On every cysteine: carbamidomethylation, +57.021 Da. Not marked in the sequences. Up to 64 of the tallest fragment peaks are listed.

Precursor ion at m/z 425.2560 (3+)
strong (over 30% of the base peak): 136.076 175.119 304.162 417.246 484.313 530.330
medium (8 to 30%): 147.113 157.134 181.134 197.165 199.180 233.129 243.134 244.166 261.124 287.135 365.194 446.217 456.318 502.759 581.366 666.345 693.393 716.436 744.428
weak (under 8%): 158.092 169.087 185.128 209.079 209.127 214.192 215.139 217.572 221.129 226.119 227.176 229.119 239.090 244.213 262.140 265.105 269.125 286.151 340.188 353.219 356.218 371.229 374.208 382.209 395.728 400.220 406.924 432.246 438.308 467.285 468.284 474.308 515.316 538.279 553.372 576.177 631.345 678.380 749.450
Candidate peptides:
#1 KIELPYLLER, probability 0.99
Chemical formula: C60H100N14O16
Matched intensity: 76%
Backbone bonds with an ion: 7 of 9
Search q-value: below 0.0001
Observed mass: 1272.746 Da
Fragment ions:
ion	m/z
immonium Y	136.076
y_1-NH3+	158.092
y_1+	175.119
int(LL-CO)	199.180
y_3++	209.127
a_2+	214.192
int(IE-CO)	215.139
int(LL)	227.176
int(PY-CO)	233.129
int(IE)	243.134
int(PY)	261.124
y_2-H2O+	286.151
y_2-NH3+	287.135
y_2+	304.162
int(ELP)	340.188
b_3-H2O+	353.219
int(IEL)	356.218
b_3+	371.229
int(LPY)	374.208
y_6++	395.728
y_3-NH3+	400.220
y_3+	417.246
a_4+	456.318
b_4-NH3+	467.285
b_4+	484.313
y_4+	530.330
a_5+	553.372
b_5+	581.366
y_5+	693.393
a_6+	716.436
b_6+	744.428

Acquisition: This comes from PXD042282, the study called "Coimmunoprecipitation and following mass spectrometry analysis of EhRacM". Organism: Entamoeba histolytica HM-1:IMSS. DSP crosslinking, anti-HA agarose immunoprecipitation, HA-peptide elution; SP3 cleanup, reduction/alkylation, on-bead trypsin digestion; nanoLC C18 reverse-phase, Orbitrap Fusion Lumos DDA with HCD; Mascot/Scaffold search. Sample conditions: strain: HM-1:IMSS; material: trophozoites; genotype: HA-EhRacM overexpression; treatment: DSP crosslinking; medium: BIS medium; extract: anti-HA co-immunoprecipitation eluate. Proteins were digested with trypsin. The mass spectrometer used for acquisition was Orbitrap Fusion Lumos.